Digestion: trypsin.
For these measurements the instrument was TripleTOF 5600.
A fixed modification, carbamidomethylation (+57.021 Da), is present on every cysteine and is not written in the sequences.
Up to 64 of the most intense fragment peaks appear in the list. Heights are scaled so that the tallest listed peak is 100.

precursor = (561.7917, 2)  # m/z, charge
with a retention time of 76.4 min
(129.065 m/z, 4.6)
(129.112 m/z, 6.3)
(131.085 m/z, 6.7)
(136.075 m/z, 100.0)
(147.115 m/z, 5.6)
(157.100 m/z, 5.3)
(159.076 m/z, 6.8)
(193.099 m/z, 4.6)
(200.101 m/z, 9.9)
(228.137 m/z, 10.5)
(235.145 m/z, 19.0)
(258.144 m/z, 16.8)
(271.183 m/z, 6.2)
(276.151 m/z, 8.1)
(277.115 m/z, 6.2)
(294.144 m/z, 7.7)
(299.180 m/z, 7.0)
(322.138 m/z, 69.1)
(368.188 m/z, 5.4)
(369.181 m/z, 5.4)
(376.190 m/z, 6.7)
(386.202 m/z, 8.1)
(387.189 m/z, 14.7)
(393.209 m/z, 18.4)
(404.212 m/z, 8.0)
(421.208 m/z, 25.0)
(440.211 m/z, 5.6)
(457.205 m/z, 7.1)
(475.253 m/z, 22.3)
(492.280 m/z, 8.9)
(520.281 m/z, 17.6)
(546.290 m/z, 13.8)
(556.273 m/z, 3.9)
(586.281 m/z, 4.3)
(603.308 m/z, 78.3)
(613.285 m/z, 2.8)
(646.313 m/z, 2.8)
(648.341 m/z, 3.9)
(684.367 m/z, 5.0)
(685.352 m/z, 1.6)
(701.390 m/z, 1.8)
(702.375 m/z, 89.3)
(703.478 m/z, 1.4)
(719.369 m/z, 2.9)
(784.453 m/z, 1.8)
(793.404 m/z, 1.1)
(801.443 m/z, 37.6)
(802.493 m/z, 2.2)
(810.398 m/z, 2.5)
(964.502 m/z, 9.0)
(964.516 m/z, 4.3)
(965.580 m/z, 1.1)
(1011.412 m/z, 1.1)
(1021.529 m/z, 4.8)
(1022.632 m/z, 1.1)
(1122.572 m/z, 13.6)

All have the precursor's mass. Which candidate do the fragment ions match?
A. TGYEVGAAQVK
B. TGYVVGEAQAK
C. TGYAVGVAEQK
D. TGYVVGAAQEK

D: TGYVVGAAQEK.

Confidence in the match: very strong
Peaks accounted for: [(129.065, "int(GA)"), (136.075, "imm Y"), (147.115, "y(1)"), (159.076, "b(2)"), (200.101, "int(AQ)"), (258.144, "y(2)-H2O"), (276.151, "y(2)"), (294.144, "a(3)"), (322.138, "b(3)"), (386.202, "y(3)-H2O"), (387.189, "y(3)-NH3"), (393.209, "a(4)"), (404.212, "y(3)"), (421.208, "b(4)"), (475.253, "y(4)"), (492.280, "a(5)"), (520.281, "b(5)"), (546.290, "y(5)"), (586.281, "y(6)-NH3"), (603.308, "y(6)"), (648.341, "b(7)"), (684.367, "y(7)-H2O"), (685.352, "y(7)-NH3"), (702.375, "y(7)"), (719.369, "b(8)"), (801.443, "y(8)"), (964.516, "y(9)"), (1021.529, "y(10)"), (1122.572, "parent")]